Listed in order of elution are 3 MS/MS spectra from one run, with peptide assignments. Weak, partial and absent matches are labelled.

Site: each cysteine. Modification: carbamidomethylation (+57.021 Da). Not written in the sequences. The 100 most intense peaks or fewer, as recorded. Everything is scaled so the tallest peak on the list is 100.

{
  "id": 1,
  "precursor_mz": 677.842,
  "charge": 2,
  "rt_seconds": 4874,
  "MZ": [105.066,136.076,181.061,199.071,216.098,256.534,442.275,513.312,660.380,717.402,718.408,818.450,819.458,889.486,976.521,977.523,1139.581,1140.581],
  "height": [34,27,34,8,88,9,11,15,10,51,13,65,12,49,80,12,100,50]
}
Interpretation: SQYSATGFAGPVR(me) (confidence 85%)
Chemical formula: C60H91N17O19
Marked peaks: imm Y = 136.076, b2-NH3 = 199.071, b2 = 216.098, y4 = 442.275, y5 = 513.312, y6 = 660.380, y7 = 717.402, y7 isotope = 718.408, y8 = 818.450, y8 isotope = 819.458, y9 = 889.486, y10 = 976.521, y10 isotope = 977.523, y11 = 1139.581, y11 isotope = 1140.581

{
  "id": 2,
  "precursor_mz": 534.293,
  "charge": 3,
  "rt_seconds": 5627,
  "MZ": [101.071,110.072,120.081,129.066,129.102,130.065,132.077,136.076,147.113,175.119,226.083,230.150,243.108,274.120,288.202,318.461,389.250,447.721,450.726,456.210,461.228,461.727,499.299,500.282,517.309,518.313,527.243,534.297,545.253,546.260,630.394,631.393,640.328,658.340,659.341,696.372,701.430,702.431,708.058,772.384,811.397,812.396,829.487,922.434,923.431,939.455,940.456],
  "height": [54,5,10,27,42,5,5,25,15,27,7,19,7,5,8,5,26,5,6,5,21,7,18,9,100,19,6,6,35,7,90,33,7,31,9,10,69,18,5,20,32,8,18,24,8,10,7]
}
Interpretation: no confident match

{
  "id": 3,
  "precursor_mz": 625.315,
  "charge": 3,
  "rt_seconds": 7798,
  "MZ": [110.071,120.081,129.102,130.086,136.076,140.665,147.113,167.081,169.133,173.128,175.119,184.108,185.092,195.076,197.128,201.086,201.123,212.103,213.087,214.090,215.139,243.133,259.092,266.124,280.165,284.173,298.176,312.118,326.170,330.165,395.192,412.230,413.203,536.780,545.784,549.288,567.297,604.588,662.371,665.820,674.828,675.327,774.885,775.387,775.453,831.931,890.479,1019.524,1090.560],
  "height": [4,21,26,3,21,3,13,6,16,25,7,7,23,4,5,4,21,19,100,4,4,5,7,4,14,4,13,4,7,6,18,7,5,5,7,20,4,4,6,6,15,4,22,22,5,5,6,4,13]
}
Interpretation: (+26)-EGISLEEAEDILHQHK (confidence 85%)
Marked peaks: imm H = 110.071, y1-H2O = 129.102, y1-NH3 = 130.086, y1 = 147.113, int. IS-CO = 173.128, a2 = 185.092, b2-H2O = 195.076, int. EA = 201.086, int. IS = 201.123, b2 = 213.087, b2 isotope = 214.090, int. LE-CO = 215.139, int. LE = 243.133, int. EE = 259.092, int. HQ = 266.124, y2 = 284.173, a3 = 298.176, b3 = 326.170, int. SLE = 330.165, b4-H2O = 395.192, y3 = 412.230, b4 = 413.203, y9-H2O++ = 536.780, y9++ = 545.784, y4 = 549.288, y5 = 662.371, y11-H2O++ = 665.820, y11++ = 674.828, y11++ isotope = 675.327, y13++ = 774.885, y13++ isotope = 775.387, y6 = 775.453, y7 = 890.479, y8 = 1019.524, y9 = 1090.560

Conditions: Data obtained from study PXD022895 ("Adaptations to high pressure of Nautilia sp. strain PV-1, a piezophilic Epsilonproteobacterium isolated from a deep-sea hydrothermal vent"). The sample analysed here came from Nautilia sp. PV-1. Experimental condition: strain: PV-1; material: cells; genome: NZ_CP026530. Proteolytic enzyme: trypsin. For these measurements the instrument was Q Exactive HF.